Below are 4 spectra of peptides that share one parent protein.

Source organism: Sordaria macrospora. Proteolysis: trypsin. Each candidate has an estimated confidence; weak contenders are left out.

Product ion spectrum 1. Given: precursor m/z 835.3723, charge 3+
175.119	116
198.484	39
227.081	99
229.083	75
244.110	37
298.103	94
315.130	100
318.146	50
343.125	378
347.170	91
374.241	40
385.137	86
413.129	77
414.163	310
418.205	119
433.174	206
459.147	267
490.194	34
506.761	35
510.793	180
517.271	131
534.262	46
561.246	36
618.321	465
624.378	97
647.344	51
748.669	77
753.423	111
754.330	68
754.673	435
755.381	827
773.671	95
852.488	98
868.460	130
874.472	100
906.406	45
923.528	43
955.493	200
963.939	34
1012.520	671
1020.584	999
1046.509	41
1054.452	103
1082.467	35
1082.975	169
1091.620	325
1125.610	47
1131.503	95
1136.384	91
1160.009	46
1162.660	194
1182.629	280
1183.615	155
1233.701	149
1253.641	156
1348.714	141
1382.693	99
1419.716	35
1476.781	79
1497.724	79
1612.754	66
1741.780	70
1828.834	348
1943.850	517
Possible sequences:
* WGPGYDSEDDEAGLGSIHTVNER (confidence 99%)
Fragment matches:
175.119	116	y1
198.484	39	?
227.081	99	?
229.083	75	?
244.110	37	b2
298.103	94	?
315.130	100	?
318.146	50	internal PGY
343.125	378	?
347.170	91	?
374.241	40	?
385.137	86	?
413.129	77	?
414.163	310	?
418.205	119	y3
433.174	206	internal PGYD
459.147	267	?
490.194	34	?
506.761	35	y9^2
510.793	180	?
517.271	131	y4
534.262	46	?
561.246	36	b5
618.321	465	y5
624.378	97	?
647.344	51	?
748.669	77	?
753.423	111	?
754.330	68	y21^3
754.673	435	?
755.381	827	y6
773.671	95	?
852.488	98	?
868.460	130	y7
874.472	100	?
906.406	45	y17-NH3^2
923.528	43	?
955.493	200	y8
963.939	34	?
1012.520	671	y9
1020.584	999	?
1046.509	41	?
1054.452	103	?
1082.467	35	y20^2
1082.975	169	?
1091.620	325	?
1125.610	47	y10
1131.503	95	?
1136.384	91	?
1160.009	46	?
1162.660	194	?
1182.629	280	y11
1183.615	155	?
1233.701	149	?
1253.641	156	y12
1348.714	141	?
1382.693	99	y13
1419.716	35	?
1476.781	79	?
1497.724	79	y14
1612.754	66	y15
1741.780	70	y16
1828.834	348	y17
1943.850	517	y18

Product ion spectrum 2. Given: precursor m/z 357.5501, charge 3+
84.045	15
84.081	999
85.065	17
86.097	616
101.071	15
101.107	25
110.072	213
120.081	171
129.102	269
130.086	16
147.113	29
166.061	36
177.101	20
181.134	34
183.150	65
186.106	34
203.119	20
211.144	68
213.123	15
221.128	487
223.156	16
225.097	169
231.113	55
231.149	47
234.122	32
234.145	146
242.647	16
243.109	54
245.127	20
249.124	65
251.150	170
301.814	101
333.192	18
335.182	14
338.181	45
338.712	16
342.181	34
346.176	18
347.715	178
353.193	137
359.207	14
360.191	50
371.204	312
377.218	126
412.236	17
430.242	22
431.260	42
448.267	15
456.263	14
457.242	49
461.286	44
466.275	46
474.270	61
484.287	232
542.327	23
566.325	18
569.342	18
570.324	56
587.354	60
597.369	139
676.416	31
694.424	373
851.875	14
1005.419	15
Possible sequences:
* KTFPLIHSK (confidence 99%)
Fragment matches:
84.045	15	?
84.081	999	imm K-NH3
85.065	17	?
86.097	616	imm L/I
101.071	15	?
101.107	25	a1
110.072	213	imm H
120.081	171	imm F
129.102	269	y1-H2O
130.086	16	y1-NH3
147.113	29	y1
166.061	36	?
177.101	20	y3-H2O^2
181.134	34	?
183.150	65	internal PL-CO
186.106	34	y3^2
203.119	20	?
211.144	68	internal PL
213.123	15	b2-NH3
221.128	487	internal TF-CO
223.156	16	internal IH-CO
225.097	169	internal HS
231.113	55	internal TF-H2O
231.149	47	?
234.122	32	?
234.145	146	y2
242.647	16	y4^2
243.109	54	?
245.127	20	internal FP
249.124	65	internal TF
251.150	170	internal IH
301.814	101	?
333.192	18	?
335.182	14	?
338.181	45	internal IHS
338.712	16	y6-H2O^2
342.181	34	?
346.176	18	internal TFP
347.715	178	y6^2
353.193	137	y3-H2O
359.207	14	b3-H2O
360.191	50	b3-NH3
371.204	312	y3
377.218	126	b3
412.236	17	?
430.242	22	?
431.260	42	?
448.267	15	?
456.263	14	b4-H2O
457.242	49	b4-NH3
461.286	44	internal PLIH
466.275	46	y4-H2O
474.270	61	b4
484.287	232	y4
542.327	23	?
566.325	18	?
569.342	18	b5-H2O
570.324	56	b5-NH3
587.354	60	b5
597.369	139	y5
676.416	31	y6-H2O
694.424	373	y6
851.875	14	?
1005.419	15	?

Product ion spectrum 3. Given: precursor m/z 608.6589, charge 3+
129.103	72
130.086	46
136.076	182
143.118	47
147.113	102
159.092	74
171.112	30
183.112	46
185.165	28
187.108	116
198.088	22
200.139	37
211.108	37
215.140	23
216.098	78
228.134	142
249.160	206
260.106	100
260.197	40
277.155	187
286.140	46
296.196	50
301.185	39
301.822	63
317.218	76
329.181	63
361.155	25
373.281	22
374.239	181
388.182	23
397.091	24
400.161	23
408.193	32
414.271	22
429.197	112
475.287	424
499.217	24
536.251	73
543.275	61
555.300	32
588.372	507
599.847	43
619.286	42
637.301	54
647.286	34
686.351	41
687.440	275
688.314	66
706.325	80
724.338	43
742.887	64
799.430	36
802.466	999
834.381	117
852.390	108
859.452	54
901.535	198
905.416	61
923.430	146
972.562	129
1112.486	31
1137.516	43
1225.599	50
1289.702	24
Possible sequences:
* YLMQTSQAVDVITGGIK (confidence 99%)
Fragment matches:
129.103	72	y1-H2O
130.086	46	y1-NH3
136.076	182	imm Y
143.118	47	internal AV-CO
147.113	102	y1
159.092	74	?
171.112	30	internal AV
183.112	46	?
185.165	28	?
187.108	116	?
198.088	22	internal SQ-H2O
200.139	37	?
211.108	37	?
215.140	23	internal IT
216.098	78	internal SQ
228.134	142	internal GGI
249.160	206	a2
260.106	100	internal MQ
260.197	40	y2
277.155	187	b2
286.140	46	internal AVD
296.196	50	?
301.185	39	?
301.822	63	?
317.218	76	y3
329.181	63	internal ITGG
361.155	25	internal MQT
373.281	22	?
374.239	181	y4
388.182	23	internal TSQA
397.091	24	?
400.161	23	?
408.193	32	b3
414.271	22	?
429.197	112	?
475.287	424	y5
499.217	24	?
536.251	73	b4
543.275	61	?
555.300	32	?
588.372	507	y6
599.847	43	?
619.286	42	b5-H2O
637.301	54	b5
647.286	34	?
686.351	41	?
687.440	275	y7
688.314	66	?
706.325	80	b6-H2O
724.338	43	b6
742.887	64	?
799.430	36	?
802.466	999	y8
834.381	117	b7-H2O
852.390	108	b7
859.452	54	?
901.535	198	y9
905.416	61	b8-H2O
923.430	146	b8
972.562	129	y10
1112.486	31	?
1137.516	43	b10
1225.599	50	?
1289.702	24	?

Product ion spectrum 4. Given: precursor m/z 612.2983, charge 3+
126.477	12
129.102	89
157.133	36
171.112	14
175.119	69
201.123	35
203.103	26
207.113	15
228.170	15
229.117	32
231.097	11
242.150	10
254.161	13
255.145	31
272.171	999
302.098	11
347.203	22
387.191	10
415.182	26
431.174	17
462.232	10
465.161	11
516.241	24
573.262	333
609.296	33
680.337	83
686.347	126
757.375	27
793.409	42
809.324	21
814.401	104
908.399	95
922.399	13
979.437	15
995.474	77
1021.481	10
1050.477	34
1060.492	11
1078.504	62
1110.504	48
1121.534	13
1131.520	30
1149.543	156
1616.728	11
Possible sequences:
* VKSESFDDLGAIGEDPR (confidence 98%)
Fragment matches:
126.477	12	?
129.102	89	?
157.133	36	?
171.112	14	internal LG
175.119	69	y1
201.123	35	internal DL-CO
203.103	26	?
207.113	15	?
228.170	15	b2
229.117	32	internal DL
231.097	11	?
242.150	10	internal LGA
254.161	13	y2-H2O
255.145	31	y2-NH3
272.171	999	y2
302.098	11	internal GED
347.203	22	?
387.191	10	?
415.182	26	internal IGED
431.174	17	?
462.232	10	?
465.161	11	internal SFDD
516.241	24	y4
573.262	333	y5
609.296	33	?
680.337	83	?
686.347	126	y6
757.375	27	y7
793.409	42	?
809.324	21	?
814.401	104	y8
908.399	95	b8
922.399	13	?
979.437	15	?
995.474	77	?
1021.481	10	b9
1050.477	34	?
1060.492	11	b10-H2O
1078.504	62	b10
1110.504	48	?
1121.534	13	?
1131.520	30	b11-H2O
1149.543	156	b11
1616.728	11	?

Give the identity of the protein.
Peptidase M20 dimerisation domain-containing protein (SMACR_08404, A0A8S8ZI54).

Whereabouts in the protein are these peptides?
VKSESFDDLGAIGEDPR (110-126), KTFPLIHSK (139-147), YLMQTSQAVDVITGGIK (400-416), WGPGYDSEDDEAGLGSIHTVNER (548-570).

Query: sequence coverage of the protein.
Sequence coverage: 66/597 residues, 11%.